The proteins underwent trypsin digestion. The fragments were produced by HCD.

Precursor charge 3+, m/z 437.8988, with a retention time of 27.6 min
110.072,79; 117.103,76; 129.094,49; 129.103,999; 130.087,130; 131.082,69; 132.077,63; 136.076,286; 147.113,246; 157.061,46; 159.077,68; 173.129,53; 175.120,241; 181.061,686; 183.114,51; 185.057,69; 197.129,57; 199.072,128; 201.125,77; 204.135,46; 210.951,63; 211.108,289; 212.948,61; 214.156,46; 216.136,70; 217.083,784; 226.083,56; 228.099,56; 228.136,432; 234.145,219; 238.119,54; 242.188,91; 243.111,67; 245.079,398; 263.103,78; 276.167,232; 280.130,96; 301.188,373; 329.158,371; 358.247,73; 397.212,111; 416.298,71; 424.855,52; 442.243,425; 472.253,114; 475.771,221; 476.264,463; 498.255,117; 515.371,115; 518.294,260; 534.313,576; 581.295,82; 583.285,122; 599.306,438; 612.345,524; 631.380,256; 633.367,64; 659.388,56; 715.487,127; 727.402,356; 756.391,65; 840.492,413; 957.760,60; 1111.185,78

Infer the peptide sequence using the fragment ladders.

The precursor ion at m/z 437.8988 carries charge 3+, so its neutral mass is 1310.675 Da.

y series, reading in from the C-terminus, initial value water plus a proton (19.018):
y1 147.113: +128.095 = K
y2 234.145: +87.032 = S
y3 397.212: +163.067 = Y
y4 498.255: +101.043 = T
y5 599.306: +101.051 = T
y6 727.402: +128.096 = K
y7 840.492: +113.090 = L/I
Going from the last y ion to the whole peptide (MH+): 471.19 = unidentified residues

Combined: [471.19 Da]LKTTYSK. These steps give only the mass of each gap. Each L may be isoleucine.

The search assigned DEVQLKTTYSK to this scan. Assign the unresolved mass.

471.19 = DEVQ (calculated 471.197)
The peptide's calculated mass is 1310.672 Da.

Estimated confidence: 99%
What each peak is: 147.113 -> y1, 234.145 -> y2, 397.212 -> y3, 498.255 -> y4, 599.306 -> y5, 727.402 -> y6, 840.492 -> y7, 534.313 -> y9++, 245.079 -> b2, 583.285 -> b10++, 129.103 -> y1-H2O, 130.087 -> y1-NH3, 216.136 -> y2-H2O, 581.295 -> y5-H2O, 475.771 -> y8-H2O++, 476.264 -> y8-NH3++, 217.083 -> a2, 136.076 -> immonium Y